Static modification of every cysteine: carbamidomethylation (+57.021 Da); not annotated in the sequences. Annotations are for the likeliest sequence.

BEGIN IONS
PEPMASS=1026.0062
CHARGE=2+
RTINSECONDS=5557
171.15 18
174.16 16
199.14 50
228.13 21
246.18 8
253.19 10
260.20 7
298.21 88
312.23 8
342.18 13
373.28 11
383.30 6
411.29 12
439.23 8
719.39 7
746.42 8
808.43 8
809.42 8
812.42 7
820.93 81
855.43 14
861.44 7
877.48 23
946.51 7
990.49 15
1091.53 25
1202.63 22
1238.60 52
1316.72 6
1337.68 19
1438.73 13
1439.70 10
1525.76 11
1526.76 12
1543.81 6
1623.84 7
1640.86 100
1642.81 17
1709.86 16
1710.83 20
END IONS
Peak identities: 228.13: b2+, 260.20: y2+, 342.18: b3+, 373.28: y3+, 439.23: b4+, 746.42: y6+, 855.43: y15++, 861.44: y7+, 990.49: y8+, 1091.53: y9+, 1238.60: y10+, 1337.68: y11+, 1438.73: y12+, 1525.76: y13+, 1526.76: y13+ M+1, 1709.86: y15+
Likeliest peptide: LNNPSSTVFTEDCNVLLK
Estimated probability: 99%
Elemental formula: C88H143N23O31S | Error: -3.1 ppm | Cleavages seen: 13 of 17 | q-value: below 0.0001

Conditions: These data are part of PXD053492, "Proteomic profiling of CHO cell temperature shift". Sample organism: Cricetulus griseus. The sample: strain: CHO-K1 (monoclonal antibody producing); material: cells; medium: SFM-II; treatment: 37 °C (no shift). Digested with trypsin. Spectra were acquired by HCD fragmentation; the instrument was Orbitrap Eclipse.